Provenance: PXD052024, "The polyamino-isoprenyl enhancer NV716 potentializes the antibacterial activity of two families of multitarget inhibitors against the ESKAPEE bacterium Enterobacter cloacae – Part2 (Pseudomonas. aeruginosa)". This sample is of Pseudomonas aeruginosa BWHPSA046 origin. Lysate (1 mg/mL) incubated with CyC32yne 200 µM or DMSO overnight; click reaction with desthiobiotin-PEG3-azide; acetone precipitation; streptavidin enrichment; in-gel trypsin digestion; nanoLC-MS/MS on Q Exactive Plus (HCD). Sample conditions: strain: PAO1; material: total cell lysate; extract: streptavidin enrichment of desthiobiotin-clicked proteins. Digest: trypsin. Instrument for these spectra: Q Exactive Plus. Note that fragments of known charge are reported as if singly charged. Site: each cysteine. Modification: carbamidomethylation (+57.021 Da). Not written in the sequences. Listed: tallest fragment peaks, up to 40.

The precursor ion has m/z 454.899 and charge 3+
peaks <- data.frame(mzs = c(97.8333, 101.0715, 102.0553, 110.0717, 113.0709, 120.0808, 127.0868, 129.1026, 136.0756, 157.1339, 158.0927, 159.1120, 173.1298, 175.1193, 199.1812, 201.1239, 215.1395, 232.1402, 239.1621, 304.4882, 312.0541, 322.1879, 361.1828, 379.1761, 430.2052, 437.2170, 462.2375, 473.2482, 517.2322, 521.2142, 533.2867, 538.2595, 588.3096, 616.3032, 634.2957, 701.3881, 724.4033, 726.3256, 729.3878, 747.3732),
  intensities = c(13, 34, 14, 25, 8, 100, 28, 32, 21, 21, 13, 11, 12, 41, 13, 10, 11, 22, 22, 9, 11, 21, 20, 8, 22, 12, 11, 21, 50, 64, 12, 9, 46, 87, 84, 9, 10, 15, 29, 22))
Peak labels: 175.1193 -> y(1) +R; 232.1402 -> y(2) +G; 361.1828 -> y(3) +E; 521.2142 -> y(4) +C; 634.2957 -> y(5) +L; 747.3732 -> y(6) +L; 158.0927 -> b(3)^2 +RAS; 430.2052 -> b(4) +D; 517.2322 -> b(5) +S; 616.3032 -> b(6) +V; 729.3878 -> b(7) +L; 588.3096 -> a(6); 701.3881 -> a(7); 102.0553 -> imm(E)
Sequences that fit:
* RASDSVLLCEGR: 0.99
Monoisotopic mass: 1361.6721 Da
Bond coverage: 9 of 11
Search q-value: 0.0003
Precursor neutral mass: 1361.675 Da